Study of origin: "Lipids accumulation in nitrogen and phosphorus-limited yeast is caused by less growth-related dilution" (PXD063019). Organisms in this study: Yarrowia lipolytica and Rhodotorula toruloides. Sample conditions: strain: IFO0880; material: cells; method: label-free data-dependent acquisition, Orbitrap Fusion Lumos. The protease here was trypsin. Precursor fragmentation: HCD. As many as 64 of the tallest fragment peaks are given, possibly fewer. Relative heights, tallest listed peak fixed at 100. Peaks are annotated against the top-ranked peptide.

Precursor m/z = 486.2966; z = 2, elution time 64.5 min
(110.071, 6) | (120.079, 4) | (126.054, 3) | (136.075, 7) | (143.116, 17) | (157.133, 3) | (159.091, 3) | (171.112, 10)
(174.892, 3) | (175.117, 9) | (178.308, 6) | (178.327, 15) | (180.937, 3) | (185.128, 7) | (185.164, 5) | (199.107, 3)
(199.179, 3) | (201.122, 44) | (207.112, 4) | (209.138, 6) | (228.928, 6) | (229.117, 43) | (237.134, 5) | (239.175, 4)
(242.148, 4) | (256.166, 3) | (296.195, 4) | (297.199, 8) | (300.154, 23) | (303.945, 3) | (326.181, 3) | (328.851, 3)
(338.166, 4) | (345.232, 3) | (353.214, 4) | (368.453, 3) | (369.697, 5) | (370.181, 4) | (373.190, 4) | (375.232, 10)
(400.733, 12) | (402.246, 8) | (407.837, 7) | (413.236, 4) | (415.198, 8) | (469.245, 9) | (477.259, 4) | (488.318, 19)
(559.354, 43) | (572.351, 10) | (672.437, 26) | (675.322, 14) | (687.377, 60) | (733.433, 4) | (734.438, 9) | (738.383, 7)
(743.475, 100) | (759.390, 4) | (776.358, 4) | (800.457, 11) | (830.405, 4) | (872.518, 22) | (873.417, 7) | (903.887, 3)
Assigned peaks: {"157.133": "internal-AL-CO", "175.117": "y1", "185.128": "internal-AL", "201.122": "a2", "229.117": "b2", "256.166": "internal-ALA", "300.154": "b3", "375.232": "y3", "413.236": "b4", "488.318": "y4", "559.354": "y5", "672.437": "y6", "743.475": "y7", "872.518": "y8"}
Match: VEALALSIR - 99%
Modified residues: none
Precursor error: -2.6 ppm
Explained intensity: 50%
Backbone bonds with an ion: 7 of 8
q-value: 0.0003
Measured neutral mass: 970.579 Da
Order not fixed by the main ion series: S7-I8